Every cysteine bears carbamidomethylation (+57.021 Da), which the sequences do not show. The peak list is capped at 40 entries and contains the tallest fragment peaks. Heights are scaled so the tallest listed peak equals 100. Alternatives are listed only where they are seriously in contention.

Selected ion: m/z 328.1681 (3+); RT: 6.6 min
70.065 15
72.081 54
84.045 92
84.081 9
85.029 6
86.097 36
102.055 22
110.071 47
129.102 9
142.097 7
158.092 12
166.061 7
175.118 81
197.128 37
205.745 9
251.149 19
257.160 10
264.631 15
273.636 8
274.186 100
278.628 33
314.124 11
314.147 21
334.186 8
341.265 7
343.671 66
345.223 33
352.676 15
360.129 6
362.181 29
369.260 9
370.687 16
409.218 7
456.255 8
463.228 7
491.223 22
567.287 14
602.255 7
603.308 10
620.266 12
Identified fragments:
- 72.081: V immonium
- 84.045: E-H2O immonium
- 86.097: L/I immonium
- 102.055: a1
- 110.071: H immonium
- 158.092: y1-NH3
- 175.118: y1
- 251.149: int. LH
- 257.160: y2-NH3
- 274.186: y2
- 345.223: y3
- 362.181: b3-H2O
- 370.687: y6++
- 456.255: y4-H2O
- 491.223: b4-H2O
- 603.308: y5
- 620.266: b5-H2O
Candidate: ELHEEAVR
Conf.: 0.99
Molecular formula: C41H67N13O15
Monoisotopic mass: 981.4880 Da
Error: -5.6 ppm
Protein: Dystrophin (Dmd, P11531)
Protein positions: 1355-1362
Residues whose order the peaks leave open: E1-L2

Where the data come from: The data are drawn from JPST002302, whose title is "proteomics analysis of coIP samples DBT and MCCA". Species sampled: Mus musculus. Sample conditions: genotype: wild type; treatment: anti-MCCA antibody pull-down. Enzyme used for proteolysis: trypsin. Fragmentation: HCD; instrument: Q Exactive.